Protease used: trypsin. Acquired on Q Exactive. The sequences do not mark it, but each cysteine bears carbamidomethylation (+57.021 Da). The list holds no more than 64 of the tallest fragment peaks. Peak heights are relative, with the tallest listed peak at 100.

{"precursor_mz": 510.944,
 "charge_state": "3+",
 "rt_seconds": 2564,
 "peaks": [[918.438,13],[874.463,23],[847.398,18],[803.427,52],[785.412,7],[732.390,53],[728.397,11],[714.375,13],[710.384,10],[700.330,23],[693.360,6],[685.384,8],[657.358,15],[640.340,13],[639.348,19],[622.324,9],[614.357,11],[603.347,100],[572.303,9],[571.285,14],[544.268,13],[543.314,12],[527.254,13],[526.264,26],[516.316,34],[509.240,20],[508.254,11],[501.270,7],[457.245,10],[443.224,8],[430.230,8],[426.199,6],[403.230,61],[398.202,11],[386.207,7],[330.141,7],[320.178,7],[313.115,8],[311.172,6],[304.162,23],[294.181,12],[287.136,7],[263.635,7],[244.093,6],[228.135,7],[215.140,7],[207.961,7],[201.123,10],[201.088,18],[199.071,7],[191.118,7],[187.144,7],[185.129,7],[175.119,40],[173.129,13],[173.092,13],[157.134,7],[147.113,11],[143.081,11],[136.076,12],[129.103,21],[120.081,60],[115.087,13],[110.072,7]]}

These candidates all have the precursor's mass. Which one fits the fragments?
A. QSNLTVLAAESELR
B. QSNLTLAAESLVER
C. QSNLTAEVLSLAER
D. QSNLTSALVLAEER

Candidate B: QSNLTLAAESLVER. b and y ions with a match: 4 for A, 13 for B, 5 for C and 5 for D.

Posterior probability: 0.99
Annotated peaks: 175.119 y1, 304.162 y2, 403.230 y3, 516.316 y4, 603.347 y5, 732.390 y6, 803.427 y7, 874.463 y8, 330.141 b3, 443.224 b4, 544.268 b5, 657.358 b6, 728.397 b7, 287.136 y2-NH3, 386.207 y3-NH3, 714.375 y6-H2O, 785.412 y7-H2O, 199.071 b2-NH3, 313.115 b3-NH3, 426.199 b4-NH3, 526.264 b5-H2O, 639.348 b6-H2O, 710.384 b7-H2O, 115.087 int. AA-CO, 143.081 int. AA, 157.134 int. LA-CO, 173.092 int. AE-CO, 173.129 int. SL-CO, 185.129 int. LA, 187.144 int. LT-CO, 201.088 int. AE, 201.123 int. SL, 215.140 int. LT, 228.135 int. NL
Another precursor seems to contribute: TKAEIAAFENYFK, 3+, precursor 511.27. Ions: 147.113 y1, 294.181 y2, 430.230 b4, 457.245 y3, 543.314 b5, 571.285 y4, 685.384 b7, 700.330 y5, 847.398 y6, 918.438 y7